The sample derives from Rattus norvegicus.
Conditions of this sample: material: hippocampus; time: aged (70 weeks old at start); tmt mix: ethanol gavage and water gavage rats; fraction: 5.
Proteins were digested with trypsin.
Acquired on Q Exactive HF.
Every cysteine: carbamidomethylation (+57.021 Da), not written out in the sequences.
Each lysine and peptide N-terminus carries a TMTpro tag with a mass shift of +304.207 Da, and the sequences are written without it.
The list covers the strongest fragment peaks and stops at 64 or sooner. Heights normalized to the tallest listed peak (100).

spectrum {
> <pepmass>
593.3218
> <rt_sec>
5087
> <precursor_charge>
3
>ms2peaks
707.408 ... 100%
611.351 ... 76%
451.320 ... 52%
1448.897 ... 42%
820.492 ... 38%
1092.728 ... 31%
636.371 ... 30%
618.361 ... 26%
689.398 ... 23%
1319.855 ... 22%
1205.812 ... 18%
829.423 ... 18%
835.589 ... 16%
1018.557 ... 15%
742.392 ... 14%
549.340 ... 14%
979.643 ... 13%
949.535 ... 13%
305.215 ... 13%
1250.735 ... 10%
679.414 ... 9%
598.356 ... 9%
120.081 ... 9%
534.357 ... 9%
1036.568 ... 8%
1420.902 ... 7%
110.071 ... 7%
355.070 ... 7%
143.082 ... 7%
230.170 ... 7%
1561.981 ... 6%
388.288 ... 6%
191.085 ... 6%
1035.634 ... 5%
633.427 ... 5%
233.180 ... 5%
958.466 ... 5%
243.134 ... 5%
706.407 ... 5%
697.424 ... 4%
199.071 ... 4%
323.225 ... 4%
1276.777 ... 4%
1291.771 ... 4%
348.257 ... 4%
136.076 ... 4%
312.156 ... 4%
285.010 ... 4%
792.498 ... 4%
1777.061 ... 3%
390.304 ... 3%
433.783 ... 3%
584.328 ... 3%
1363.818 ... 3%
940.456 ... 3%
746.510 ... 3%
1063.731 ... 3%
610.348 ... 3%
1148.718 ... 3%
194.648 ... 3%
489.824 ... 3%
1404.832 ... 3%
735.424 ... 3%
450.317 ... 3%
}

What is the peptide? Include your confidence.
LMSALESMCK
Probability correct: 99%
Lower-ranked matches: none close

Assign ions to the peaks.
243.134: internal-LE | 305.215: whole tag | 390.304: a1+ | 451.320: y1+ | 549.340: b2+ | 611.351: y2+ | 618.361: b3-H2O+ | 636.371: b3+ | 679.414: a4+ | 689.398: b4-H2O+ | 707.408: b4+ | 742.392: y3+ | 792.498: a5+ | 820.492: b5+ | 829.423: y4+ | 940.456: y5-H2O+ | 949.535: b6+ | 958.466: y5+ | 1018.557: b7-H2O+ | 1036.568: b7+